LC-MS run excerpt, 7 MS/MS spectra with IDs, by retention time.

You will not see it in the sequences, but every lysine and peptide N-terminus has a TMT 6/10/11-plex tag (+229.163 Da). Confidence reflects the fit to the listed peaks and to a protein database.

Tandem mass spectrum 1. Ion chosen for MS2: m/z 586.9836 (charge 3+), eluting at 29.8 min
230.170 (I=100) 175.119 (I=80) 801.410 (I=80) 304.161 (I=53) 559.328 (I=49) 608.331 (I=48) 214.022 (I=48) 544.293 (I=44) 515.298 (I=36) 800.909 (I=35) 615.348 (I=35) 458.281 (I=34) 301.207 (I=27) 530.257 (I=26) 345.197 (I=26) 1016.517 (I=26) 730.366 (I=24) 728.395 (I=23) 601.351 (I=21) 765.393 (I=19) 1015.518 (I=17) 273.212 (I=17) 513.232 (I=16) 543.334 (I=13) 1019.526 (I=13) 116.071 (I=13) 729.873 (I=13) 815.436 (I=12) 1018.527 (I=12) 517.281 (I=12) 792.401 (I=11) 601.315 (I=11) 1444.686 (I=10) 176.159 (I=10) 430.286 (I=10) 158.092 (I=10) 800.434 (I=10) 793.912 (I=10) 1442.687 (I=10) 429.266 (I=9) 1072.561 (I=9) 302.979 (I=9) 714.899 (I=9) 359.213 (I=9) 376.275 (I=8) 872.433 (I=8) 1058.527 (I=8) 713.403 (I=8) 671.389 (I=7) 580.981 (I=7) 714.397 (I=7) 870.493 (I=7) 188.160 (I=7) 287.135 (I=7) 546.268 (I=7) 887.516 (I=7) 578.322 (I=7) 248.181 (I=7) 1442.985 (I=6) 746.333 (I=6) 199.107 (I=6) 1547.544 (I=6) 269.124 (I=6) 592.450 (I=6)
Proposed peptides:
1) AAGDGEAAKPEER, confident, 99%
Share of listed intensity explained: 47%
Protein's organism: Equus caballus
Matched peaks:
| m/z | ion |
|---|---|
| 158.092 | y1-NH3 |
| 175.119 | y1 |
| 230.170 | tag ion |
| 273.212 | a1 |
| 287.135 | y2-NH3 |
| 301.207 | b1 |
| 304.161 | y2 |
| 429.266 | b3 |
| 513.232 | y4-NH3 |
| 515.298 | y7^2 |
| 530.257 | y4 |
| 544.293 | b4 |
| 580.981 | p-H2O^3 |
| 601.315 | b5 |
| 608.331 | y9^2 |
| 615.348 | b9^2 |
| 713.403 | int. KPEE |
| 728.395 | b11^2 |
| 729.873 | y12^2 |
| 870.493 | y5-NH3 |
| 872.433 | b8 |
| 887.516 | y5 |

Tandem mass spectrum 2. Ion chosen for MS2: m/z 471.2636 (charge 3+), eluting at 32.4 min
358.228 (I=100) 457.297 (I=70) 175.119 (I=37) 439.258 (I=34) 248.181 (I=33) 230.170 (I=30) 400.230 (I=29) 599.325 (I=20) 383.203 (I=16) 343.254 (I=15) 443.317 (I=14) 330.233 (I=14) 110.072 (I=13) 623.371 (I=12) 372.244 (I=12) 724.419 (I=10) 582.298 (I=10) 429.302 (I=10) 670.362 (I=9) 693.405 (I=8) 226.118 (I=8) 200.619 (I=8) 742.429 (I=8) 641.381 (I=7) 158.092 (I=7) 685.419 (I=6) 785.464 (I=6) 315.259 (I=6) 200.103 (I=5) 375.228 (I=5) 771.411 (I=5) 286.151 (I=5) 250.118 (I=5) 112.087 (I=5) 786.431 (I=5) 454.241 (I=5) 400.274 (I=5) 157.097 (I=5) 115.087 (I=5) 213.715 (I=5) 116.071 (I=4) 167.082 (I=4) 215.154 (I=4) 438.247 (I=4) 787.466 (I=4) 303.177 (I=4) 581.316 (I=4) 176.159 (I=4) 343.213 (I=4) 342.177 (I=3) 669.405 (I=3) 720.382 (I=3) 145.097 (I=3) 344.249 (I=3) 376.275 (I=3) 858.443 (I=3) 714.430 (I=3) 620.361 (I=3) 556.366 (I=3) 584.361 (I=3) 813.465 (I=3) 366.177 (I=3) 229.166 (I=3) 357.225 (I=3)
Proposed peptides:
1) QVPSTAQAPQR, confident, 99%
Share of listed intensity explained: 64%
Protein's organism: Equus caballus
Matched peaks:
| m/z | ion |
|---|---|
| 112.087 | Imm-R-NH3 |
| 158.092 | y1-NH3 |
| 175.119 | y1 |
| 200.103 | int. AQ |
| 200.619 | y3^2 |
| 226.118 | int. PQ |
| 230.170 | tag ion |
| 286.151 | y2-NH3 |
| 303.177 | y2 |
| 330.233 | a1 |
| 358.228 | b1 |
| 383.203 | y3-NH3 |
| 400.230 | y3 |
| 429.302 | a2 |
| 454.241 | y4-NH3 |
| 457.297 | b2 |
| 582.298 | y5-NH3 |
| 599.325 | y5 |
| 623.371 | b4-H2O |
| 641.381 | b4 |
| 670.362 | y6 |
| 714.430 | a5 |
| 724.419 | b5-H2O |
| 742.429 | b5 |
| 771.411 | y7 |
| 813.465 | b6 |
| 858.443 | y8 |

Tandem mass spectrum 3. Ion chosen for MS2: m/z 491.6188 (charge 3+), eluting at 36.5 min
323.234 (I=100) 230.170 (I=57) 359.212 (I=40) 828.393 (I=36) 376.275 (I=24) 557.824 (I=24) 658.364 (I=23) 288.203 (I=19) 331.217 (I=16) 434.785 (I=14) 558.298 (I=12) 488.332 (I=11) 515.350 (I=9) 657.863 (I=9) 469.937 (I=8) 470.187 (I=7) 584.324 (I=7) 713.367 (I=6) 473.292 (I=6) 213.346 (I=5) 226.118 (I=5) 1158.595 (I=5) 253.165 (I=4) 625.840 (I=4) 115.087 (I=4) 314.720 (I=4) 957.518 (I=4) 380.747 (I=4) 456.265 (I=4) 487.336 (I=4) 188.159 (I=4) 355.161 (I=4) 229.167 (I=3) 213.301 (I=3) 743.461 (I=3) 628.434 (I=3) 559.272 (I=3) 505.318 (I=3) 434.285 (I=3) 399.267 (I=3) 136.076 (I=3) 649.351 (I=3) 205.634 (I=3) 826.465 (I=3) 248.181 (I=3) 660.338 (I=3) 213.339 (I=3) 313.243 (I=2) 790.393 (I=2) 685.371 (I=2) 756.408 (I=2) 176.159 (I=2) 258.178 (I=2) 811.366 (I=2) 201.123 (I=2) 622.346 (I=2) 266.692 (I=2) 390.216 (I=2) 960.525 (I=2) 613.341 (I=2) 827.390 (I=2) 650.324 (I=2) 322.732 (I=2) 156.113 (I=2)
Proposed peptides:
1) EPQEDLRK, confident, 99%
Share of listed intensity explained: 65%
Matched peaks:
| m/z | ion |
|---|---|
| 226.118 | int. PQ |
| 230.170 | tag ion |
| 258.178 | y2-NH3^2 |
| 266.692 | y2^2 |
| 314.720 | y3-NH3^2 |
| 323.234 | y3^2 |
| 331.217 | a1 |
| 355.161 | int. PQE |
| 359.212 | b1 |
| 376.275 | y1 |
| 380.747 | y4^2 |
| 456.265 | b2 |
| 470.187 | int. PQED |
| 515.350 | y2-NH3 |
| 557.824 | y7^2 |
| 584.324 | b3 |
| 628.434 | y3-NH3 |
| 685.371 | a4 |
| 713.367 | b4 |
| 743.461 | y4-NH3 |
| 811.366 | b5-NH3 |
| 828.393 | b5 |

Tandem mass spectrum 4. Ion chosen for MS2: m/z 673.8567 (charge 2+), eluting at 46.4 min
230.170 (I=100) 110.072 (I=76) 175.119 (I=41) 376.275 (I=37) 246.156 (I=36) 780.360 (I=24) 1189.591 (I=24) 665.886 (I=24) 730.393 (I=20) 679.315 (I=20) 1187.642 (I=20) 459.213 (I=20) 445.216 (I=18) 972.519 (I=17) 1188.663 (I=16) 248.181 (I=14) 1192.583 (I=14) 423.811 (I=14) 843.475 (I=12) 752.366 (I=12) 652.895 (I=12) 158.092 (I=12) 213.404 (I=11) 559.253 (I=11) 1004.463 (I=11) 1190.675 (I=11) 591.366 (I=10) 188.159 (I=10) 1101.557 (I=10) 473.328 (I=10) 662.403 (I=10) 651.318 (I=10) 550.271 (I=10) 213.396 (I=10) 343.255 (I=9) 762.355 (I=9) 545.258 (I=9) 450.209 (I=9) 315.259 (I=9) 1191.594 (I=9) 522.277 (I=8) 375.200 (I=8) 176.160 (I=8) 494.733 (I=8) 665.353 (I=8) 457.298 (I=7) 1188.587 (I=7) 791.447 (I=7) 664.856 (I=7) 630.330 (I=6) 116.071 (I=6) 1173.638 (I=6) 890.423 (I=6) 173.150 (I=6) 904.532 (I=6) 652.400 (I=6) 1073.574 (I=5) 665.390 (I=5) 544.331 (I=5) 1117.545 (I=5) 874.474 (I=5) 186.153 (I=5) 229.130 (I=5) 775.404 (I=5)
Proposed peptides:
1) LNSEGLEEAR, confident, 99%
Share of listed intensity explained: 36%
Protein's organism: Equus caballus
Matched peaks:
| m/z | ion |
|---|---|
| 158.092 | y1-NH3 |
| 175.119 | y1 |
| 229.130 | y2-NH3 |
| 230.170 | tag ion |
| 246.156 | y2 |
| 315.259 | a1 |
| 343.255 | b1 |
| 375.200 | y3 |
| 457.298 | b2 |
| 544.331 | b3 |
| 664.856 | p-H2O^2 |
| 665.353 | p-NH3^2 |
| 730.393 | b5 |
| 843.475 | b6 |
| 890.423 | y8 |
| 972.519 | b7 |
| 1004.463 | y9 |
| 1073.574 | a8 |
| 1101.557 | b8 |

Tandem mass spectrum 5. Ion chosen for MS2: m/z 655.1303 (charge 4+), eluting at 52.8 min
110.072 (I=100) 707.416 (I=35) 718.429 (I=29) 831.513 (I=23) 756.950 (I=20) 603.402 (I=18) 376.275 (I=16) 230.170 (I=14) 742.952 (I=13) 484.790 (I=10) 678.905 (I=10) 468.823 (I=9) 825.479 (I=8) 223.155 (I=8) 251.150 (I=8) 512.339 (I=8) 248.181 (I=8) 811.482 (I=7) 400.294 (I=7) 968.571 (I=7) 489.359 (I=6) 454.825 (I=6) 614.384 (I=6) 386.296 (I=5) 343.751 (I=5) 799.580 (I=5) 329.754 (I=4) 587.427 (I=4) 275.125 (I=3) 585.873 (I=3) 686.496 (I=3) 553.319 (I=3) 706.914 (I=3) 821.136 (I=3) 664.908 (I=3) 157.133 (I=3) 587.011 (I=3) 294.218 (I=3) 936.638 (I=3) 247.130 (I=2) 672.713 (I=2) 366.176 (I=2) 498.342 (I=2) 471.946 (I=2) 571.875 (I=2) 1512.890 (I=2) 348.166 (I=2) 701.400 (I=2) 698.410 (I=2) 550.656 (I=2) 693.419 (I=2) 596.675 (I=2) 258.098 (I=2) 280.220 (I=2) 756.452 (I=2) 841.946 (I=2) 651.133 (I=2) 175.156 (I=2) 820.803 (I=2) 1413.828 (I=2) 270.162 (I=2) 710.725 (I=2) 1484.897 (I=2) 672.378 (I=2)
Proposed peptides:
1) KVLHSFGEGVHHLDNLK, confident, 99%
Share of listed intensity explained: 82%
Matched peaks:
| m/z | ion |
|---|---|
| 110.072 | Imm-H |
| 223.155 | int. LH-CO |
| 230.170 | tag ion |
| 247.130 | int. HH-CO |
| 251.150 | int. LH |
| 275.125 | int. HH |
| 294.218 | b1^2 |
| 343.751 | b2^2 |
| 366.176 | int. HLD |
| 376.275 | y1 |
| 400.294 | b3^2 |
| 468.823 | b4^2 |
| 471.946 | b9^3 |
| 484.790 | y6^2 |
| 489.359 | y2 |
| 512.339 | b5^2 |
| 550.656 | b11^3 |
| 553.319 | y7^2 |
| 585.873 | b6^2 |
| 587.427 | b1 |
| 603.402 | y3 |
| 614.384 | b7^2 |
| 672.378 | b14^3 |
| 672.713 | b14^3 13C |
| 678.905 | b8^2 |
| 686.496 | b2 |
| 698.410 | b9-H2O^2 |
| 701.400 | y4-NH3 |
| 707.416 | b9^2 |
| 718.429 | y4 |
| 756.950 | b10^2 |
| 799.580 | b3 |
| 825.479 | b11^2 |
| 831.513 | y5 |
| 936.638 | b4 |
| 968.571 | y6 |
| 1413.828 | b9 |
| 1484.897 | a10 |
| 1512.890 | b10 |

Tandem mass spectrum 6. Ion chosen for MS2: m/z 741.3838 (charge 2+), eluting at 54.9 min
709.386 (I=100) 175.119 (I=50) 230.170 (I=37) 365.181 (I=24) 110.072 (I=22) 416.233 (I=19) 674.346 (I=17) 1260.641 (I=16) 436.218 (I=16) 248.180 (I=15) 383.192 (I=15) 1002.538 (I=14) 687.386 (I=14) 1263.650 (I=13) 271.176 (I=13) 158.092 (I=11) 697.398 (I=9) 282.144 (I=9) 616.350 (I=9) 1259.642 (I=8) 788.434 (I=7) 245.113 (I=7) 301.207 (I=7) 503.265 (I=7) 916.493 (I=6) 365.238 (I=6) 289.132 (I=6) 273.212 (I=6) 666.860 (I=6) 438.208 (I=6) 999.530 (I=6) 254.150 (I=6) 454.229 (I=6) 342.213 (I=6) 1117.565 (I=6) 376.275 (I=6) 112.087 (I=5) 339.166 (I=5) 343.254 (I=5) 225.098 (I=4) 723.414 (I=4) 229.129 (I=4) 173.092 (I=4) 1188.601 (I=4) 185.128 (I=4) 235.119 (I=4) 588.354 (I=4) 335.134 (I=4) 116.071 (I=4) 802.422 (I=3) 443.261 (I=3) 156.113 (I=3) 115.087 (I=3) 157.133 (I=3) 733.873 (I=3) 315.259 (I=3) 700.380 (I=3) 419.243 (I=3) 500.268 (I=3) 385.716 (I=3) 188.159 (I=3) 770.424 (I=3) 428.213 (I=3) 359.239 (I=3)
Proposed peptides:
1) ADSLATQM[Oxidation]LMR, confident, 99%
Share of listed intensity explained: 51%
Protein's organism: Equus caballus
Matched peaks:
| m/z | ion |
|---|---|
| 112.087 | Imm-R-NH3 |
| 158.092 | y1-NH3 |
| 175.119 | y1 |
| 230.170 | tag ion |
| 273.212 | a1 |
| 289.132 | y2-NH3 |
| 301.207 | b1 |
| 416.233 | b2 |
| 419.243 | y3 |
| 503.265 | b3 |
| 588.354 | a4 |
| 616.350 | b4 |
| 687.386 | b5 |
| 709.386 | p-CH4SO^2 |
| 770.424 | b6-H2O |
| 788.434 | b6 |
| 802.422 | y7-CH4SO |
| 916.493 | b7 |
| 999.530 | b8-CH4SO |
| 1002.538 | y9-CH4SO |
| 1117.565 | y10-CH4SO |

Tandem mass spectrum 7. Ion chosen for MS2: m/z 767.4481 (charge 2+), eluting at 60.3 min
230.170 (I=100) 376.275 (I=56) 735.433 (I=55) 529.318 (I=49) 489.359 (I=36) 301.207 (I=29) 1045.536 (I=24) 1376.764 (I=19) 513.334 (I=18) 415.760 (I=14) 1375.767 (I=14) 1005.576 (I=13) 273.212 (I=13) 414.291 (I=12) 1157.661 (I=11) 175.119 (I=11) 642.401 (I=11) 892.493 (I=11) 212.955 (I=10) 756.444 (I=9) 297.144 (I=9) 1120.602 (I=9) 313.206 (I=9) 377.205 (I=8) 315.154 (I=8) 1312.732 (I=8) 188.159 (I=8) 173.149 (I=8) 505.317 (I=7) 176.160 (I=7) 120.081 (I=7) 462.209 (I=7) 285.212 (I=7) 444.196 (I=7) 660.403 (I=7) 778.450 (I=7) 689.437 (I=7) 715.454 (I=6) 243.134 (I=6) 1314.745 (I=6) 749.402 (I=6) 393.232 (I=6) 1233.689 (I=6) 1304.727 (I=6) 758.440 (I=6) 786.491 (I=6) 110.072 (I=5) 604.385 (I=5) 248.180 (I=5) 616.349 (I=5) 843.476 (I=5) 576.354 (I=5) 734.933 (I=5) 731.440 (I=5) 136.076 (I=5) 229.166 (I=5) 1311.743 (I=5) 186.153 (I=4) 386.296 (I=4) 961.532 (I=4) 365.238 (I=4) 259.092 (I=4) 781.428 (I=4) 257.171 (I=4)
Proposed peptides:
1) AIDINSSDIK, confident, 99%
Share of listed intensity explained: 52%
Protein's organism: Equus caballus
Matched peaks:
| m/z | ion |
|---|---|
| 230.170 | tag ion |
| 273.212 | a1 |
| 301.207 | b1 |
| 376.275 | y1 |
| 386.296 | a2 |
| 414.291 | b2 |
| 489.359 | y2 |
| 529.318 | b3 |
| 604.385 | y3 |
| 642.401 | b4 |
| 756.444 | b5 |
| 758.440 | p-H2O^2 |
| 778.450 | y5 |
| 843.476 | b6 |
| 892.493 | y6 |
| 1005.576 | y7 |
| 1045.536 | b8 |
| 1120.602 | y8 |
| 1233.689 | y9 |

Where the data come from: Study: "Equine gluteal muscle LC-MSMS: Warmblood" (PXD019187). Sample source (organism): Equus caballus. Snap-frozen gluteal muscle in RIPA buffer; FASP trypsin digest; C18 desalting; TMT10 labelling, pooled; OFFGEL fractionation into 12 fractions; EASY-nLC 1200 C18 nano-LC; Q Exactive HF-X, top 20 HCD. Experimental condition: strain: Warmblood; material: gluteus medius muscle; mixed groups: myofibrillar myopathy and control horses in one TMT10 set; extract: RIPA buffer protein extract, tryptic peptides. The digest was prepared with trypsin.